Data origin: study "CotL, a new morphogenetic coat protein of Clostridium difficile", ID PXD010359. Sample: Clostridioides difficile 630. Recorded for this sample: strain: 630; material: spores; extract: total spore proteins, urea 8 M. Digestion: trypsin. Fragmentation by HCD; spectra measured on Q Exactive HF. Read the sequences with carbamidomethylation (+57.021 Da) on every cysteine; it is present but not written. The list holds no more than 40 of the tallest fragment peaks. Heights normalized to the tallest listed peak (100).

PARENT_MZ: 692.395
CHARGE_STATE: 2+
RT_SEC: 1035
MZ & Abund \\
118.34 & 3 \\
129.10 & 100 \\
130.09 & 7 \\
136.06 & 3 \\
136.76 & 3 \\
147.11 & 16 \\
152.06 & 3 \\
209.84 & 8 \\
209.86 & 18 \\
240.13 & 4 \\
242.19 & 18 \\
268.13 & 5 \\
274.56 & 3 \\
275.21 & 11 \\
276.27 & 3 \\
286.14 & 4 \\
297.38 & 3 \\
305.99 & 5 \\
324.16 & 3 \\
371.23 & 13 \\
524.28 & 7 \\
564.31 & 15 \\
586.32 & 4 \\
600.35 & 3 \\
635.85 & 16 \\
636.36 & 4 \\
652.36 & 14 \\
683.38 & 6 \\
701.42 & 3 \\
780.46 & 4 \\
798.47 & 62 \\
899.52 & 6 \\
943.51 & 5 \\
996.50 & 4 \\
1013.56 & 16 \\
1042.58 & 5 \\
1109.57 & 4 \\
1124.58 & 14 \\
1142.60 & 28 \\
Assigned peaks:
129.10 → y(1)-H2O
130.09 → y(1)-NH3
147.11 → y(1)
242.19 → b(2)
275.21 → y(2)
371.23 → b(3)
524.28 → int(PPSEI)
586.32 → b(5)
635.85 → y(11)^2+
652.36 → int(PPSEIK)
683.38 → b(6)
701.42 → y(6)
780.46 → y(7)-H2O
798.47 → y(7)
899.52 → y(8)
996.50 → b(9)
1013.56 → y(9)
1109.57 → b(10)
1124.58 → y(10)-H2O
1142.60 → y(10)
Call: LKENTPPSEIKK (high, 99%)
Modifications: none; Elemental formula: C61H106N16O20; Calculated mass: 1382.7769 Da; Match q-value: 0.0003; Source protein: Class III stress response-related ATPase, AAA+ superfamily (clpC, Q18CA9); Residues: 410-421; Taxon: Clostridioides difficile; Order not shown by the fragments: P7-E9